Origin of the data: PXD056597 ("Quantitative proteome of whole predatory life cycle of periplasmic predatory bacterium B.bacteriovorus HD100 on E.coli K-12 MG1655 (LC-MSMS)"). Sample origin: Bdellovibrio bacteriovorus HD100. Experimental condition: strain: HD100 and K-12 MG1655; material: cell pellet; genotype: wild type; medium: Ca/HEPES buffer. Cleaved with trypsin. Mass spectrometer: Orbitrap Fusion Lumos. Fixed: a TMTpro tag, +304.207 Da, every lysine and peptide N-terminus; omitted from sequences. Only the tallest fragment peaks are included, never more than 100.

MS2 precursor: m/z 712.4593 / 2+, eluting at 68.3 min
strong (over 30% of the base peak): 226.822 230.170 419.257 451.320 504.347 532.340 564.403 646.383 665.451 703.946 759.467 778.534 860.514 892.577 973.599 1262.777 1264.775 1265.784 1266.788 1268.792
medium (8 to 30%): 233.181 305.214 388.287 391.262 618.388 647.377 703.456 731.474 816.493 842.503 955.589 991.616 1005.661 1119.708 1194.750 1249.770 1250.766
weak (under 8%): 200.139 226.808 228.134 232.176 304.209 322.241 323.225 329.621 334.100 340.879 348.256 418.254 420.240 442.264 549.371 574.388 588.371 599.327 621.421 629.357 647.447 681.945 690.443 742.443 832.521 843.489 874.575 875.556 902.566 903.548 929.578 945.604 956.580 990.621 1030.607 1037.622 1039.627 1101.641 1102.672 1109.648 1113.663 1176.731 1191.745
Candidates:
#1 NINLTLK (very high)
Modified residues: only the fixed ones; Cleavages seen: 6 of 6; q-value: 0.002; Protein match: Succinate dehydrogenase subunit B (sdhB, Q6MRP9); Protein positions: 5-11; Species: Bdellovibrio bacteriovorus
Identified fragments: 451.320 -> y1 | 564.403 -> y2 | 665.451 -> y3 | 778.534 -> y4 | 892.577 -> y5 | 1005.661 -> y6 | 419.257 -> b1 | 532.340 -> b2 | 646.383 -> b3 | 759.467 -> b4 | 860.514 -> b5 | 973.599 -> b6 | 874.575 -> y5-H2O | 875.556 -> y5-NH3 | 629.357 -> b3-NH3 | 742.443 -> b4-NH3 | 842.503 -> b5-H2O | 843.489 -> b5-NH3 | 955.589 -> b6-H2O | 956.580 -> b6-NH3 | 391.262 -> a1 | 504.347 -> a2 | 618.388 -> a3 | 731.474 -> a4 | 832.521 -> a5 | 945.604 -> a6 | 703.456 -> p-H2O²⁺ | 703.946 -> p-NH3²⁺ | 200.139 -> int(IN-CO) | 228.134 -> int(IN) | 442.264 -> int(INLT) | 305.214 -> whole tag